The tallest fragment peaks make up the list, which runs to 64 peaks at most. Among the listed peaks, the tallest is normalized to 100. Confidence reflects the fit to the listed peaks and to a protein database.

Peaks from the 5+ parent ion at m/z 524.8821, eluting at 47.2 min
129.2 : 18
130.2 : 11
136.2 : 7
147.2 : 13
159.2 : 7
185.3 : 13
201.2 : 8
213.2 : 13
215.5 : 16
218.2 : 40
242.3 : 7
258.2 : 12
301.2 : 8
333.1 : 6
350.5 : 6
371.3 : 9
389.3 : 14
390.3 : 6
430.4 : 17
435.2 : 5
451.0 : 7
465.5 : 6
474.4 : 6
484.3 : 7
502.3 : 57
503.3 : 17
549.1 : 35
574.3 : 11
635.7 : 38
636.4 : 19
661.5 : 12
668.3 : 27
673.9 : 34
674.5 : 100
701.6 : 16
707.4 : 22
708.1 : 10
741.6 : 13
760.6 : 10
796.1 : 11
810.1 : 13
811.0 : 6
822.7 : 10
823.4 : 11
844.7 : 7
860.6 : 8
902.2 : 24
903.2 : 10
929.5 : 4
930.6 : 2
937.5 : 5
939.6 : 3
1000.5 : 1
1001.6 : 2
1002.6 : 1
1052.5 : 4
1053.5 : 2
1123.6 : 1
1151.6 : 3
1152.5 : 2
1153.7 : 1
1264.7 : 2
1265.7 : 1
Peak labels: {"147.2": "y1", "218.2": "y2", "333.1": "y3", "430.4": "y4", "741.6": "y14^2", "810.1": "y15^2", "860.6": "y16^2", "574.3": "y16^3", "258.2": "b2", "389.3": "b3", "502.3": "b4", "301.2": "b5^2", "129.2": "y1-H2O", "201.2": "y2-NH3", "1001.6": "y19-H2O^2", "371.3": "b3-H2O", "474.4": "a4", "635.7": "y12^2 or y18^3", "707.4": "y20^3 or b19^3", "503.3": "b4+i"}
Ranked matches:
* KEMLVDGQTHLVLIREEAGAPDAK (0.99)
PTMs: none | Formula: C113H190N32O37S | Error: +1.9 ppm | Bonds covered: 11 of 23 | Source protein: Arf-GAP with GTPase, ANK repeat and PH domain-containing protein 2 (Agap2, Q3UHD9) | Position in protein: 438-461 | Protein's organism: Mus musculus | Observed mass: 2619.374 Da

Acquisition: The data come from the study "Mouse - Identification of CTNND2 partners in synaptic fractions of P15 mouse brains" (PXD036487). The biological source of the sample is Mus musculus. The sample: strain: Swiss; material: brain synaptic membrane fraction; time: postnatal day 15. The protease used was trypsin. Acquired on Orbitrap Fusion with HCD. The fragment scans are low resolution (about ±0.5 m/z).